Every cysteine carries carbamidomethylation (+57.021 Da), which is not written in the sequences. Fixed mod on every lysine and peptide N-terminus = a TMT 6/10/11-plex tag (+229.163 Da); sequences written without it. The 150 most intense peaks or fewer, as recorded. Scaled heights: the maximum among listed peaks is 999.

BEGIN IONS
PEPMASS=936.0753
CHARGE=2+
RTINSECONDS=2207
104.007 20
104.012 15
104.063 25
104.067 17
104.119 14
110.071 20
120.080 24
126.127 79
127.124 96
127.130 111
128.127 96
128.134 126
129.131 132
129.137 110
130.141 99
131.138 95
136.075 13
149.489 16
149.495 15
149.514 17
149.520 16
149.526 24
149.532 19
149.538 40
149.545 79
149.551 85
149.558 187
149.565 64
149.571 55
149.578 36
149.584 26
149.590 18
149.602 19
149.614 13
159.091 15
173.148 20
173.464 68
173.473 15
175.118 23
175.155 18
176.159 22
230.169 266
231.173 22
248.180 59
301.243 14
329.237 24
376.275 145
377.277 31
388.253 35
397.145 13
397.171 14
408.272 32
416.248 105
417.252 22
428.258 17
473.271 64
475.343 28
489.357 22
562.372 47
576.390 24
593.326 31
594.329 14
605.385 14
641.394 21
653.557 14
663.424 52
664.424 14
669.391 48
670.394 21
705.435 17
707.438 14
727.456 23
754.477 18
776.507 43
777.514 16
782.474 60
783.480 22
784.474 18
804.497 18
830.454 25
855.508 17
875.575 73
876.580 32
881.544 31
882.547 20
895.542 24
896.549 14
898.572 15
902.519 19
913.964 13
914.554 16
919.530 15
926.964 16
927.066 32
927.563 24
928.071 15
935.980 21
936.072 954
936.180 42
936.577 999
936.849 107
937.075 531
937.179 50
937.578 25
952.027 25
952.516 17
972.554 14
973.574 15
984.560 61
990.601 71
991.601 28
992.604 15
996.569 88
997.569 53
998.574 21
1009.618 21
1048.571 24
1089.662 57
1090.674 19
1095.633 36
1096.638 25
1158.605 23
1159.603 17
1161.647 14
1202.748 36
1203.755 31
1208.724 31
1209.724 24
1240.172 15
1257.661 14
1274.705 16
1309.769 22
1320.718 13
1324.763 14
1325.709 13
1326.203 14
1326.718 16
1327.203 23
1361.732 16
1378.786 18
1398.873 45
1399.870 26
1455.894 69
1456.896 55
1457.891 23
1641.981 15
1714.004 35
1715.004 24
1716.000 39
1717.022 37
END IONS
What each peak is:
- 376.28: y(1) +K
- 475.34: y(2) +V
- 562.37: y(3) +S
- 663.42: y(4) +T
- 776.51: y(5) +L
- 875.58: y(6) +V
- 990.60: y(7) +D
- 1089.66: y(8) +V
- 1202.75: y(9) +L
- 1398.87: y(11) +PV
- 1455.89: y(12) +G
- 416.25: b(1) +W
- 473.27: b(2) +G
- 669.39: b(4) +PV
- 782.47: b(5) +L
- 881.54: b(6) +V
- 996.57: b(7) +D
- 1095.63: b(8) +V
- 1208.72: b(9) +L
- 1309.77: b(10) +T
- 973.57: y(7)-17
- 1378.79: b(11)-18
- 388.25: a(1)
- 641.39: a(4)
- 754.48: a(5)
- 927.07: p-18^2+
- 936.07: p^2+
- 159.09: imm. W
- 230.17: whole tag
- 126.13: tag reporter
- 127.12: tag reporter
- 127.13: tag reporter
- 128.13: tag reporter
- 128.13: tag reporter
- 129.13: tag reporter
- 129.14: tag reporter
- 130.14: tag reporter
- 131.14: tag reporter
- 231.17: whole tag 13C
- 377.28: y(1) 13C
- 417.25: b(1) 13C
- 664.42: y(4) 13C
- 670.39: b(4) 13C
- 777.51: y(5) 13C
- 783.48: b(5) 13C
- 876.58: y(6) 13C
- 882.55: b(6) 13C
- 927.56: p-18^2+ 13C
- 928.07: p-18^2+ 13C2
- 936.58: p^2+ 13C
- 937.08: p^2+ 13C2
- 937.58: p^2+ 13C3
- 991.60: y(7) 13C
- 992.60: y(7) 13C2
- 997.57: b(7) 13C
- 998.57: b(7) 13C2
- 1090.67: y(8) 13C
- 1096.64: b(8) 13C
- 1203.76: y(9) 13C
- 1209.72: b(9) 13C
- 1399.87: y(11) 13C
- 1456.90: y(12) 13C
- 1457.89: y(12) 13C2
Likeliest peptide: WGPVLVDVLTSVK (prob. 0.99)
Modified residues: only the fixed ones | Formula: C83[13C]8H149N17[15N]2O22 | Error: +1.4 ppm | Cleavages seen: 11 of 12 | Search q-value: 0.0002 | Protein match: Sulfite reductase [NADPH] subunit beta (CTHT_0039450, G0S4A2) | Location: 391-403 | Taxon: Chaetomium thermophilum | Order not shown by the fragments: P3-V4

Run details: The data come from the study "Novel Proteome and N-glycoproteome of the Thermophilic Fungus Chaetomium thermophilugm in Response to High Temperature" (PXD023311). The sample derives from Thermochaetoides thermophila. Conditions of this sample: strain: CGMCC 3.17990; material: mycelium; medium: CCM medium; time: 3 days growth; temperature: 30, 50 and 55 °C mixed in one TMT set; fraction: 9. The proteins were cleaved with trypsin. Measured on Q Exactive Plus (HCD).